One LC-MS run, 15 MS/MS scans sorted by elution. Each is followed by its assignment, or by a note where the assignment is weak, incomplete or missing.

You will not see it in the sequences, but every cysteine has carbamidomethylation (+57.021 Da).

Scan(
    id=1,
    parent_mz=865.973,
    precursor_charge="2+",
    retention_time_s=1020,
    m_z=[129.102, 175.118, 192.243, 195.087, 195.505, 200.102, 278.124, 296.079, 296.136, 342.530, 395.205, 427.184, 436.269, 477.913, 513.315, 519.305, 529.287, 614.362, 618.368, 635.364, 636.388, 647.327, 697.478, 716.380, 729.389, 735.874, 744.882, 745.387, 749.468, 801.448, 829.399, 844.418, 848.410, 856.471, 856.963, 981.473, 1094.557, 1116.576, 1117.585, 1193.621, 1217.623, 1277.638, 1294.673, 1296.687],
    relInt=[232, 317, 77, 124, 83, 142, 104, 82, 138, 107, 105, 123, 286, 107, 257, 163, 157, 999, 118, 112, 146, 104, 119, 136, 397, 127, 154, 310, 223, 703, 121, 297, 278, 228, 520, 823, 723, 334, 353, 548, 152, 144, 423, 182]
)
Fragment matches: 175.118 y1; 195.087 internal-GH; 278.124 internal-GHT-H2O; 296.136 internal-GHT; 395.205 internal-GHTV; 436.269 b4; 513.315 y4; 519.305 b5-H2O; 614.362 y5; 618.368 b6-H2O; 636.388 b6; 716.380 y12++; 729.389 y6; 735.874 y13-H2O++; 744.882 y13++; 745.387 y13++ isotope; 749.468 b7; 844.418 y7; 856.471 prec-H2O++; 856.963 prec-NH3++; 981.473 y8; 1094.557 y9; 1116.576 b10; 1117.585 b10 isotope; 1193.621 y10; 1217.623 b11; 1277.638 y11-NH3; 1294.673 y11; 1296.687 b12-H2O
Putative IDs:
- KIGHTVIHDDTPQIR picked at isotope +1 - confident, 99%
Modifications: none; Elemental formula: C75H124N24O23; Matched intensity: 78%; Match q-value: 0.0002; Source protein: Large ribosomal subunit protein uL30 (rpmD, E6MHK8); Order not fixed by the main ion series: K1-I2, P12-I14

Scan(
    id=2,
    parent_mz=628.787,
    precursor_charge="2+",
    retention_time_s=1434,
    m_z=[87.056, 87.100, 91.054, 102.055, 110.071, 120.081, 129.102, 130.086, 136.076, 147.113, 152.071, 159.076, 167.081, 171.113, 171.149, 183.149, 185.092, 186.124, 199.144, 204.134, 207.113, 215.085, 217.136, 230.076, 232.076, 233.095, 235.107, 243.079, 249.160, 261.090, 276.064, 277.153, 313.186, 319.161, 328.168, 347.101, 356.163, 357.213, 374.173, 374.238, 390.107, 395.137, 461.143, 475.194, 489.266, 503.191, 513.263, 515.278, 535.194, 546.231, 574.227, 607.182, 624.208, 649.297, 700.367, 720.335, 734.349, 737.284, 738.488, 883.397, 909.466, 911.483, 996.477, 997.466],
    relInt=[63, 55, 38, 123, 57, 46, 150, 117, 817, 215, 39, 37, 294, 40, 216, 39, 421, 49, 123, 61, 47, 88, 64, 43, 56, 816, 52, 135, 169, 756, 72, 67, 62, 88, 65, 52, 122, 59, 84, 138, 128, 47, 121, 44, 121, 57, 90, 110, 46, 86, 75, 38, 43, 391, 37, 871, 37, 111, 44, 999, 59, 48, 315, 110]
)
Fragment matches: 87.056 imm(N); 102.055 a1; 129.102 y1-H2O; 130.086 y1-NH3; 136.076 imm(Y); 147.113 y1; 207.113 internal-YA-CO; 230.076 internal-N[+0.9840]N; 232.076 internal-AC; 233.095 a2; 235.107 internal-YA; 243.079 b2-H2O; 249.160 internal-IY-CO; 261.090 b2; 276.064 internal-CN[+0.9840]; 277.153 internal-IY; 347.101 internal-ACN[+0.9840]; 356.163 b3-H2O; 357.213 y3-NH3; 374.173 b3; 374.238 y3; 390.107 internal-CN[+0.9840]N; 395.137 internal-YAC; 461.143 internal-ACN[+0.9840]N; 489.266 y4; 503.191 internal-CN[+0.9840]NI; 649.297 y5; 720.335 y6; 883.397 y7; 996.477 y8
Putative IDs:
- EMIYACN[+0.9840]NIK - confident, 99%
Modifications: deamidation on N7; Elemental formula: C53H85N13O18S2; Matched intensity: 72%; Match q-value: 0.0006; Source protein: short-chain-enoyl-CoA hydratase (crt, E6MHW1); Order not fixed by the main ion series: E1-M2, N8-I9

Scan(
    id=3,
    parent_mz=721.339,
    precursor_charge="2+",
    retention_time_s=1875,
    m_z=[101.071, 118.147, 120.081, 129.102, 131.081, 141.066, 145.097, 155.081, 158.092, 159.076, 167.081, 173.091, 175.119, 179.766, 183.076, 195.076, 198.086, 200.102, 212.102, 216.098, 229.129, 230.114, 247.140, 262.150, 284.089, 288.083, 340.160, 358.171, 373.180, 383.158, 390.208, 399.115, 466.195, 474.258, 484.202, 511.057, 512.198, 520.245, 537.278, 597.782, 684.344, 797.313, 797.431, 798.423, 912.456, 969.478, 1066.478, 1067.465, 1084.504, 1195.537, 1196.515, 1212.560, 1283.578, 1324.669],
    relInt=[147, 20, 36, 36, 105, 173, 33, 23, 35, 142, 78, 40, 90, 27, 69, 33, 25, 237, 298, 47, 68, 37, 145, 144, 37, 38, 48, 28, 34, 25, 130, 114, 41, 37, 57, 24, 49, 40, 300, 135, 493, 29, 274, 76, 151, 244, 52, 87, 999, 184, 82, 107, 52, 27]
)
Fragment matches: 101.071 imm(Q); 120.081 imm(F); 131.081 a2; 141.066 b2-H2O; 145.097 internal-TA-CO; 155.081 internal-TA-H2O; 158.092 y1-NH3; 159.076 b2; 173.091 internal-TA; 175.119 y1; 198.086 internal-QS-H2O; 200.102 internal-AQ; 212.102 b3-H2O; 216.098 internal-QS; 230.114 b3; 262.150 y2; 288.083 internal-N[+0.9840]GD; 340.160 b4-H2O; 358.171 b4; 373.180 y3-NH3; 390.208 y3; 520.245 y4-NH3; 537.278 y4; 597.782 y10-H2O++; 684.344 y5; 797.431 y6; 912.456 y7; 969.478 y8; 1084.504 y9; 1195.537 y10-NH3; 1212.560 y10
Putative IDs:
- GTAQN[+0.9840]GDIFFQSR - confident, 99%
Modifications: deamidation on N5; Elemental formula: C62H92N18O22; Matched intensity: 79%; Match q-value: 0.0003; Source protein: Pyruvate:ferredoxin oxidoreductase (nifJ, E6MEU9); Order not fixed by the main ion series: G1-T2

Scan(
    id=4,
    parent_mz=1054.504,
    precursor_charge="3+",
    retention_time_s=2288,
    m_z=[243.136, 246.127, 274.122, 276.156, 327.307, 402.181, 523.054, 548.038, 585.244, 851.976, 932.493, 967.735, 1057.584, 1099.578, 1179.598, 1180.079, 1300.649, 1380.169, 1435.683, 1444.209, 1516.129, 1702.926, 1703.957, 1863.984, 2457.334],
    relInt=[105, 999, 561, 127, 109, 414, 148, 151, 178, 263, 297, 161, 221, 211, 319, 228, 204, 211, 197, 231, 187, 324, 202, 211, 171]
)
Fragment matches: 246.127 a2; 274.122 b2; 276.156 y2; 402.181 b3; 851.976 y15++; 1057.584 y9; 1702.926 y15
Putative IDs:
- CIQCNQCSFVCPHAAIRPVLLTEEEK picked at isotope +2 - tentative, 55%

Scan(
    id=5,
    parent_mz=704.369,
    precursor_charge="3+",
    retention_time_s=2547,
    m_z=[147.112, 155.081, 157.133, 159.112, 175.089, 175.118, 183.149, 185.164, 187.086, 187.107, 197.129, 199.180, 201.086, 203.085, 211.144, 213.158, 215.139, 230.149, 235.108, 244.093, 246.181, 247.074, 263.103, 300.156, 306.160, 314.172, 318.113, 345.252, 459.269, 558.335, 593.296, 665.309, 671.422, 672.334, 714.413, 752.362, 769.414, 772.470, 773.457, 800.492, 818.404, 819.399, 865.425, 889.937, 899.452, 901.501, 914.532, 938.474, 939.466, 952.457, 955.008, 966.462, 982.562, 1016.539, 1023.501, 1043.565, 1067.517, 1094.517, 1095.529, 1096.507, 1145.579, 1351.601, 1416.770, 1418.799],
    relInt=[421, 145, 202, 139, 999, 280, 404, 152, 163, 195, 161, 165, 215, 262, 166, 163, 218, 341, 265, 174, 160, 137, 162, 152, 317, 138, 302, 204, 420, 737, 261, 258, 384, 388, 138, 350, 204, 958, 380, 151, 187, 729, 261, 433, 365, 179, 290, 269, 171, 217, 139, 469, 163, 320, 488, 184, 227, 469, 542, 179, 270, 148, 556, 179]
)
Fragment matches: 147.112 y1; 175.089 a2; 203.085 b2; 246.181 y2; 318.113 b3; 345.252 y3; 800.492 y7; 914.532 y8; 1043.565 y9; 1067.517 b9; 1416.770 y12
Putative IDs:
- AMDFTKPYLENDQVIVVK picked at isotope +1 - confident, 99%
Modifications: none; Elemental formula: C96H152N22O29S; Matched intensity: 20%; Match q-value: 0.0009; Source protein: ABC transporter, substrate-binding protein, family 3 (HMP0721_1789, E6MIF4); Order not fixed by the main ion series: A1-M2, F4-K6, P7-L9, D12-I15

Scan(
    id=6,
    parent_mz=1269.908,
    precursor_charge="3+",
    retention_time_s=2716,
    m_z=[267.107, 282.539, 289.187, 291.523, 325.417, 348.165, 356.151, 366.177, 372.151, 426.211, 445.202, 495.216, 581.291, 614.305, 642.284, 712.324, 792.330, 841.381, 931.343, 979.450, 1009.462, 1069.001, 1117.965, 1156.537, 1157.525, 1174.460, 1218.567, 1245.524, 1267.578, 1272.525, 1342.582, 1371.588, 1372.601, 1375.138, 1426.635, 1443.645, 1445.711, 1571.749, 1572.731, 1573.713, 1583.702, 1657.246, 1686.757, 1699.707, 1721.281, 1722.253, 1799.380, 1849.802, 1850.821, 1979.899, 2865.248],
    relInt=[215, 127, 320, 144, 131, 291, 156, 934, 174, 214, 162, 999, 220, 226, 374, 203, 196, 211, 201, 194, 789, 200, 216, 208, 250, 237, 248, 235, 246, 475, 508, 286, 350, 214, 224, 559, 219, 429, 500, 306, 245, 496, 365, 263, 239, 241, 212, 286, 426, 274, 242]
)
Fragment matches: 267.107 internal-HE; 289.187 y3; 348.165 b3-H2O; 366.177 b3; 372.151 internal-EQN; 445.202 internal-EFPA; 495.216 b4; 581.291 y5; 642.284 b5; 712.324 y6; 841.381 y7; 931.343 b7; 1009.462 y9; 1117.965 b18++; 1156.537 y10; 1267.578 y22++; 1272.525 b10; 1342.582 y12; 1371.588 b11; 1372.601 b11 isotope; 1426.635 y13-NH3; 1443.645 y13; 1571.749 y14; 1573.713 y27-H2O++; 1686.757 y15; 1699.707 b14; 1849.802 y16
Putative IDs:
- DIHEFCEQNVVEQAKEYDKTGEFPAEMYEAAK picked at isotope +2 - confident, 99%
Modifications: only the fixed ones; Elemental formula: C166H245N41O58S2; Matched intensity: 63%; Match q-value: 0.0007; Source protein: Acyl-CoA dehydrogenase, C-terminal domain protein (HMP0721_1528, E6MHP3); Order not fixed by the main ion series: D1-H3, C6-E7, Q8-V10, E12-A14, K15-E16, G21-E22, P24-A25, Y28-E29, A30-K32

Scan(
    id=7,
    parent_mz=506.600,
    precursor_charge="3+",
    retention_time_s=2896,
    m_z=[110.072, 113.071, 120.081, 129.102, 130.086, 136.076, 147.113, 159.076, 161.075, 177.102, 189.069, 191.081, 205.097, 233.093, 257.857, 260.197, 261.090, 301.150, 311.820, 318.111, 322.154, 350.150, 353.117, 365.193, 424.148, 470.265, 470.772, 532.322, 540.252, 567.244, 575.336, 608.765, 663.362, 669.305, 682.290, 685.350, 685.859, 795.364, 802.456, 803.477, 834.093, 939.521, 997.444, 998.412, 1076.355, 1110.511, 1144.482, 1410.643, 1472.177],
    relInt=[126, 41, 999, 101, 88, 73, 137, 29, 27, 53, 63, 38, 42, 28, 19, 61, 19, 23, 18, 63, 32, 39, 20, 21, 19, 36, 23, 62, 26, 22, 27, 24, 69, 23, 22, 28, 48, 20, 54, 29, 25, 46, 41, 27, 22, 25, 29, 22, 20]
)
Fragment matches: 110.072 imm(H); 120.081 imm(F); 129.102 y1-H2O; 130.086 y1-NH3; 147.113 y1; 161.075 internal-GM-CO; 177.102 a2; 189.069 internal-GM; 205.097 b2; 233.093 internal-ME-CO; 260.197 y2; 261.090 internal-ME; 318.111 internal-GME; 365.193 internal-LHN; 470.265 y8++; 575.336 y5; 685.350 y12++; 685.859 y12++ isotope; 802.456 y7; 939.521 y8
Putative IDs:
- FGMELHNLSDILK picked at isotope +1 - confident, 99%
Modifications: none; Elemental formula: C68H109N17O20S; Matched intensity: 70%; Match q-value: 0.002; Source protein: Aspartate--tRNA ligase (aspS, E6MEI5); Order not fixed by the main ion series: M3-L5, N7-L8, S9-I11

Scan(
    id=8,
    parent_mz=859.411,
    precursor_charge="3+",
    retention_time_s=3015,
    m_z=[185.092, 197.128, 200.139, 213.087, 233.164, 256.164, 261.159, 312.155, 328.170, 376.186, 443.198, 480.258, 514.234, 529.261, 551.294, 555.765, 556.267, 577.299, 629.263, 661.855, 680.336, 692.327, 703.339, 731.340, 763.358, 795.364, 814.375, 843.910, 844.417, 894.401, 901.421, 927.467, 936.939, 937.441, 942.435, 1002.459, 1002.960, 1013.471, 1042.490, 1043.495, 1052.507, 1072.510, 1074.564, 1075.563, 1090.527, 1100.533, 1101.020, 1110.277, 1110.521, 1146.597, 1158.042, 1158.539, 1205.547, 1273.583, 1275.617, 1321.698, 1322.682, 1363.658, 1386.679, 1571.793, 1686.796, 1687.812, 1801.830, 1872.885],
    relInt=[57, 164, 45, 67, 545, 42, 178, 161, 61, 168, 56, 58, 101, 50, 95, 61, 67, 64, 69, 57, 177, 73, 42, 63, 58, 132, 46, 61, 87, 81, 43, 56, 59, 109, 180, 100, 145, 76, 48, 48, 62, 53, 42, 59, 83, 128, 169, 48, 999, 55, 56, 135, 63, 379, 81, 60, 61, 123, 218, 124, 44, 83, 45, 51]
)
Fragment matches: 185.092 internal-DP-CO; 197.128 internal-PV; 213.087 internal-DP; 233.164 a2; 261.159 b2; 312.155 internal-DPV; 328.170 internal-PVM; 376.186 b3; 443.198 internal-DPVM; 480.258 y4; 514.234 internal-PVMAD; 551.294 y5; 555.765 y10++; 556.267 y10++ isotope; 629.263 internal-PVMADN[+0.9840]; 680.336 y6; 703.339 b6; 795.364 y7; 843.910 y15++; 844.417 y15++ isotope; 901.421 y16++; 936.939 y17++; 937.441 y17++ isotope; 942.435 y8; 1002.459 y18++; 1002.960 y18++ isotope; 1013.471 y9; 1043.495 y19-NH3++; 1100.533 y20++; 1110.521 y10; 1158.042 y21++; 1158.539 y21++ isotope; 1273.583 y11; 1386.679 y12; 1571.793 y14; 1686.796 y15; 1687.812 y15 isotope; 1801.830 y16; 1872.885 y17
Putative IDs:
- FIDPVMADN[+0.9840]GKLYPAFDEAYAAR picked at isotope +1 - fairly confident, 90%
Modifications: deamidation on N9; Elemental formula: C118H171N27O36S; Matched intensity: 77%; Source protein: pyridoxal kinase (HMP0721_1748, E6MIB3); Order not fixed by the main ion series: F1-I2, P4-V5, G10-K11, Y20-R23

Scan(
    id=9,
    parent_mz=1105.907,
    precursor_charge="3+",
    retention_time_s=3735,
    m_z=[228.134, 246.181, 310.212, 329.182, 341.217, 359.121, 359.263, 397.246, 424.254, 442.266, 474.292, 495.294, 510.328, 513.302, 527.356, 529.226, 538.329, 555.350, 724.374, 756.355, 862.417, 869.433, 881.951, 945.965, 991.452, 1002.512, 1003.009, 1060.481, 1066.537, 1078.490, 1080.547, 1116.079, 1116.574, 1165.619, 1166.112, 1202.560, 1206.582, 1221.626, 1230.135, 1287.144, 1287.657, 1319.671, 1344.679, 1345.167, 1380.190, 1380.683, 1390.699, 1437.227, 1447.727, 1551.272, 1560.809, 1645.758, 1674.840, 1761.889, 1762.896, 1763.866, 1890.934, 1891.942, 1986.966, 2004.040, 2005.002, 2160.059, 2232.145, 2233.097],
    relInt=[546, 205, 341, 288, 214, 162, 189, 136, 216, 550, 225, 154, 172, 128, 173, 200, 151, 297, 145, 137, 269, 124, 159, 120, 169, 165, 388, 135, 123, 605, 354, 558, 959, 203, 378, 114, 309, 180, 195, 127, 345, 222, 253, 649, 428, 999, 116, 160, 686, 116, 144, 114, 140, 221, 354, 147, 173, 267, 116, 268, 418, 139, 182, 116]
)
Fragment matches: 228.134 internal-LN; 246.181 y2; 310.212 b3-H2O; 329.182 internal-TLN; 341.217 internal-LNL; 359.121 internal-DDQ; 359.263 y3; 424.254 b4-H2O; 442.266 b4; 474.292 y4; 527.356 a5; 538.329 b5-NH3; 555.350 b5; 724.374 y14++; 862.417 y8; 945.965 y18++; 991.452 y9; 1002.512 y19++; 1003.009 y19++ isotope; 1060.481 y10-H2O; 1066.537 b10-NH3; 1078.490 y10; 1080.547 y21++; 1116.079 y22++; 1116.574 y22++ isotope; 1165.619 y23++; 1166.112 y23++ isotope; 1206.582 y11; 1287.144 y25++; 1287.657 y25++ isotope; 1319.671 y12; 1344.679 y26++; 1380.190 y27++; 1380.683 y27++ isotope; 1390.699 y13; 1447.727 y14; 1560.809 y15; 1674.840 y16; 1761.889 y17; 1762.896 y17 isotope; 1890.934 y18; 1891.942 y18 isotope; 1986.966 y19-NH3; 2004.040 y19
Putative IDs:
- LTLNLADDQVAGVLESNIGALKSEGSEDDIVK picked at isotope +2 - leaning, 75%
- LTLNLADDQ[+0.9840]VAGVLESNIGALKSEGSEDDIVK picked at isotope +1 - doubtful, 20%
The extra dalton could be deamidation or an isotope peak.
Source protein: Uncharacterized protein (HMP0721_1535, E6MHQ0)

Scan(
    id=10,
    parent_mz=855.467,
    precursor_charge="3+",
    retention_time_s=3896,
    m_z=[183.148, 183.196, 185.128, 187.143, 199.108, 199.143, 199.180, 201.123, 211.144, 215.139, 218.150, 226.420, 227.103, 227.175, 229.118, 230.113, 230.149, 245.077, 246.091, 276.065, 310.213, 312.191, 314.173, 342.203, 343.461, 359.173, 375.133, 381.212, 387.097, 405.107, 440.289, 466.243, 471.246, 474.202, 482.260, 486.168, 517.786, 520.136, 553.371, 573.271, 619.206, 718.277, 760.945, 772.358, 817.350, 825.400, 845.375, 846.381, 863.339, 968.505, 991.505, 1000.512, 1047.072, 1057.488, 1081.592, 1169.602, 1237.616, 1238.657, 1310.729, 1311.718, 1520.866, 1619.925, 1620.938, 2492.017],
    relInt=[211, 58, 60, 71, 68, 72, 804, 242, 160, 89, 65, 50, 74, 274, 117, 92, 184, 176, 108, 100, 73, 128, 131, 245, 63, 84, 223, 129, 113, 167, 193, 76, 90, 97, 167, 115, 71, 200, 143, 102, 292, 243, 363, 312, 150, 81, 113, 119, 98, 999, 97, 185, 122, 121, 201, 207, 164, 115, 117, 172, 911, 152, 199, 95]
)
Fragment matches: 183.148 internal-PI-CO; 187.143 internal-IT-CO; 199.108 internal-PE-CO; 199.143 internal-VV; 199.180 a2; 201.123 y2-NH3; 211.144 internal-PI; 215.139 internal-IT; 218.150 y2; 227.103 internal-PE; 227.175 b2; 229.118 internal-LD; 230.149 internal-TK; 245.077 internal-DE; 276.065 internal-CD; 310.213 internal-VPI; 312.191 internal-PIT; 314.173 internal-DVV; 342.203 b3; 375.133 internal-CDV; 381.212 y3; 387.097 internal-DEC-H2O; 405.107 internal-DEC; 440.289 internal-PITK; 471.246 b4; 474.202 internal-CDVV; 482.260 y4; 520.136 internal-DECD; 553.371 internal-PITKI; 760.945 y13++; 845.375 b7; 846.381 b7 isotope; 968.505 y8; 1047.072 y18++; 1081.592 y9; 1310.729 y11; 1520.866 y13; 1619.925 y14; 1620.938 y14 isotope
Putative IDs:
- LLDECDVVVPITKIPEFLTYAK picked at isotope +1 - confident, 99%
Modifications: only the fixed ones; Elemental formula: C119H191N25O35S; Matched intensity: 72%; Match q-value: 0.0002; Source protein: Putative glycolate oxidase, subunit GlcD (HMP0721_1530, E6MHP5); Order not fixed by the main ion series: C5-V7, P10-I11, T12-K13, P15-L18, A21-K22

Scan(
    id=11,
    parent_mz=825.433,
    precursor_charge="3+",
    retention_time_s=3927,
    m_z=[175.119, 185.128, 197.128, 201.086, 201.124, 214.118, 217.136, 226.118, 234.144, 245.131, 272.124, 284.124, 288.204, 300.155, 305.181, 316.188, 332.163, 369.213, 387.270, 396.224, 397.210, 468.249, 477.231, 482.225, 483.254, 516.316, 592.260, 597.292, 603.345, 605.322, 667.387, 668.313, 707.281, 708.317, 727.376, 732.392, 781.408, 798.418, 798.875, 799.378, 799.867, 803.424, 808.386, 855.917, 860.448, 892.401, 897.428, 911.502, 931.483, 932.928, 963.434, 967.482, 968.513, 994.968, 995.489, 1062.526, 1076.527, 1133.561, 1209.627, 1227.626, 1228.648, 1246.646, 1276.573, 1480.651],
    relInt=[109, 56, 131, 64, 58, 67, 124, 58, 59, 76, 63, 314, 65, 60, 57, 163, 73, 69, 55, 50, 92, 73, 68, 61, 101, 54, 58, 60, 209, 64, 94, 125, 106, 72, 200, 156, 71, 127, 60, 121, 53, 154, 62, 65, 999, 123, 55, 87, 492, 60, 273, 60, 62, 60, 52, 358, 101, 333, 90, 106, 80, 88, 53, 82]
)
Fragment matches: 175.119 y1; 185.128 internal-IA; 201.086 internal-AE; 201.124 internal-IS; 217.136 a2; 226.118 internal-PQ; 245.131 b2; 288.204 y2; 332.163 b3; 387.270 y3; 396.224 internal-PQGI; 516.316 y4; 603.345 y5; 727.376 b7; 732.392 y6; 798.418 b8; 803.424 y7; 860.448 y8; 911.502 b9; 931.483 y9; 968.513 b10; 1062.526 y10; 1133.561 y11; 1209.627 b13-H2O; 1246.646 y12
Putative IDs:
- MISPQGIAIGTSAIAMAGAESEVLR picked at isotope +1 - confident, 99%
Modifications: none; Elemental formula: C105H181N29O35S2; Matched intensity: 55%; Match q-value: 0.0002; Source protein: L-lactate permease (HMP0721_1532, E6MHP7); Order not fixed by the main ion series: M1-I2, P4-I7, T11-A13

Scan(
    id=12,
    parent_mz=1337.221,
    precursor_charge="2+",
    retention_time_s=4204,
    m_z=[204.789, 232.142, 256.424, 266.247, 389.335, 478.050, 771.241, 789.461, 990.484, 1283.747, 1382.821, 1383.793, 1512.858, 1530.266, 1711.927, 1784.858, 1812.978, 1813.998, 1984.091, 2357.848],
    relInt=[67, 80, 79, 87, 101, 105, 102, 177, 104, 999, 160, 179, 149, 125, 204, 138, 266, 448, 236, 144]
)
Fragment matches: 232.142 y2; 789.461 y7; 1283.747 y12; 1382.821 y13; 1711.927 y16; 1812.978 y17
Putative IDs:
- IVADGSFGITAEEVPGILNPALYIGR picked at isotope +1 - tentative, 60%

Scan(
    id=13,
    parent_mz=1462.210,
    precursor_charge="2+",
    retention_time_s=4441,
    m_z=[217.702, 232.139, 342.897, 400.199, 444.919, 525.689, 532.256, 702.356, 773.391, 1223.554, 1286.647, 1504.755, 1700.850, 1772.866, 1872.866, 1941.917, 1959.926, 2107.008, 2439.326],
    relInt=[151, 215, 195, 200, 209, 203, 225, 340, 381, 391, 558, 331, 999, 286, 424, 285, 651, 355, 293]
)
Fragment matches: 232.139 y2; 532.256 y5; 702.356 y7; 773.391 y8; 1223.554 b11; 1286.647 y13; 1504.755 y14; 1700.850 y16; 1941.917 y19-H2O; 1959.926 y19; 2107.008 y20
Putative IDs:
- IPSYNELFSGDPVW[+31.9898]ATLEVAGLGQDGR - tentative, 40%

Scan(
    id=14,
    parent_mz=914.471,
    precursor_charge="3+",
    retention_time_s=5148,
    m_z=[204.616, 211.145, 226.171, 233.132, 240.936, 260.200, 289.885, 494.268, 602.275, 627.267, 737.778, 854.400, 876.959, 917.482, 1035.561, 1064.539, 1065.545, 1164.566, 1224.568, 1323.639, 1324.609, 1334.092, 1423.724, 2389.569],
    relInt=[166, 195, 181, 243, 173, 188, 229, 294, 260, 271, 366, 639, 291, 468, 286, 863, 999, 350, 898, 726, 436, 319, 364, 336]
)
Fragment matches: 211.145 internal-PI; 494.268 y4; 854.400 y8; 917.482 b10; 1064.539 y10; 1065.545 y10 isotope; 1224.568 y11; 1323.639 y12
Putative IDs:
- TM[+15.9949]GSAGVILAMIGVVVCPITSGDTAFR picked at isotope +2 - tentative, 55%

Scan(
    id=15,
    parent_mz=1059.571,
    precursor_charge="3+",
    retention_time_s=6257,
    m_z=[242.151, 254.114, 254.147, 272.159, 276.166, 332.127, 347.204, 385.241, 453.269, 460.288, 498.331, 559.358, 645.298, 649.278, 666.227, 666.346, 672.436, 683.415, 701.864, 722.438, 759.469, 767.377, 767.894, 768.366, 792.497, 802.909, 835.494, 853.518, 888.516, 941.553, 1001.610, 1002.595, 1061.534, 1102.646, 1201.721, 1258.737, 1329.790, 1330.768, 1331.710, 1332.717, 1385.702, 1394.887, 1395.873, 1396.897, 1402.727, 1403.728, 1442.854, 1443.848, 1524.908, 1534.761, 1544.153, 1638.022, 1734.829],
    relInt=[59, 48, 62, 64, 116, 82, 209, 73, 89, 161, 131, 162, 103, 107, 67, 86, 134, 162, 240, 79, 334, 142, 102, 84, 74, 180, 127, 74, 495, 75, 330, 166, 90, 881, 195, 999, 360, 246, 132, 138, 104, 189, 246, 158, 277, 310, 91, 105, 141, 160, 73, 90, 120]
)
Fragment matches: 242.151 internal-LAG; 254.147 b3-H2O; 272.159 b3; 276.166 y2; 332.127 internal-MAE; 347.204 y3; 385.241 b4; 460.288 y4; 498.331 b5; 559.358 y5; 672.436 y6; 683.415 b7; 759.469 y7; 835.494 b9-H2O; 853.518 b9; 888.516 y8; 1001.610 y9; 1102.646 y10; 1201.721 y11; 1258.737 y12; 1329.790 y13; 1331.710 b13; 1332.717 b13 isotope; 1385.702 b14-NH3; 1402.727 b14; 1403.728 b14 isotope; 1442.854 y14; 1443.848 y14 isotope
Putative IDs:
- IGTLLGQGLSFEDAMAELAGVTLESIVIATR picked at isotope +1 - confident, 99%
Modifications: none; Elemental formula: C140H235N35O46S; Matched intensity: 67%; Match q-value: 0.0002; Source protein: Glycerol-3-phosphate dehydrogenase (HMP0721_1682, E6MHX7); Order not fixed by the main ion series: I1-T3, G6-Q7, G8-L9, S10-D13, M15-E17, T30-R31

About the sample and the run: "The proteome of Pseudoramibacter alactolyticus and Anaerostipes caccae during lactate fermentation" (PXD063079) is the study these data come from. Organisms in this study: Anaerostipes caccae and Pseudoramibacter alactolyticus. Recorded for this sample: material: cells; time: mid-exponential phase. The digest was prepared with trypsin. Fragmentation by HCD; spectra measured on Q Exactive.